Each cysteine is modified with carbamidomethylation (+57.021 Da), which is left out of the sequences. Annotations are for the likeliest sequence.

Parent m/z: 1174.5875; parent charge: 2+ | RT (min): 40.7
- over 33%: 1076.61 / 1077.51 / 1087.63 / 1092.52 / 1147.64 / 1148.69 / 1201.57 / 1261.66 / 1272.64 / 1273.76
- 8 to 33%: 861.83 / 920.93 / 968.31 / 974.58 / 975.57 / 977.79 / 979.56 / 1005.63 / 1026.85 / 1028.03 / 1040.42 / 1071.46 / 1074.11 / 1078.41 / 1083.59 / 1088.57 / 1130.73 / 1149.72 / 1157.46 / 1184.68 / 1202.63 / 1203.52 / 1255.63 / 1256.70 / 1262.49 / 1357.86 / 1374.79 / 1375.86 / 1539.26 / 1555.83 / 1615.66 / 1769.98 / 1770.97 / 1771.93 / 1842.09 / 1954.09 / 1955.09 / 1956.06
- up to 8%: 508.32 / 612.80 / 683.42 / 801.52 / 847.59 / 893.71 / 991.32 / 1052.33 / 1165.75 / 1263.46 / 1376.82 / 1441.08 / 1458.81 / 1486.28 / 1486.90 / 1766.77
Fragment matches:
m/z 508.32: y(4)
m/z 979.56: y(9)
m/z 1076.61: y(10) +P
m/z 1147.64: y(11) +A
m/z 1261.66: y(12) +N
m/z 1374.79: y(13) +L
m/z 974.58: b(8)
m/z 1087.63: b(9) +L
m/z 1201.57: b(10) +N
m/z 1272.64: b(11) +A
m/z 1555.83: b(14) +PAD
m/z 1769.98: b(16) +TI
m/z 1954.09: b(18) +AL
m/z 977.79: b(18)++
m/z 1092.52: b(20)++ +TQ
m/z 1184.68: b(10)-NH3
m/z 1255.63: b(11)-NH3
m/z 1165.75: prec-H2O++
m/z 975.57: b(8) iso1
m/z 1077.51: y(10) iso1
m/z 1088.57: b(9) iso1
m/z 1148.69: y(11) iso1
m/z 1202.63: b(10) iso1
m/z 1256.70: b(11)-NH3 iso1
m/z 1262.49: y(12) iso1
m/z 1273.76: b(11) iso1
m/z 1375.86: y(13) iso1
m/z 1770.97: b(16) iso1
m/z 1955.09: b(18) iso1
Top candidate: LDDEMKELLNAPADTIALTQF - 0.99
Mods: none; Calculated mass: 2347.1617 Da; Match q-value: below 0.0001; Order taken from the database: L1-L8, A13-D14, T15-I16, T19-Q20

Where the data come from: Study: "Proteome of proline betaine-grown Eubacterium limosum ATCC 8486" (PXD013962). The origin of the sample is Eubacterium limosum. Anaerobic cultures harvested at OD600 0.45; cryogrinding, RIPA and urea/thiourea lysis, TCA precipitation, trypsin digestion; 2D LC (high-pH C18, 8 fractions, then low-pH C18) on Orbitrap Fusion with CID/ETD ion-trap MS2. Experimental condition: strain: ATCC 8486; material: cells; medium: defined medium with 50 mM proline betaine; treatment: growth substrate proline betaine. Proteins were proteolysed with trypsin. Tandem mass spectra were obtained on Orbitrap Fusion. Low-resolution MS/MS; allow 0.5 m/z on fragment masses.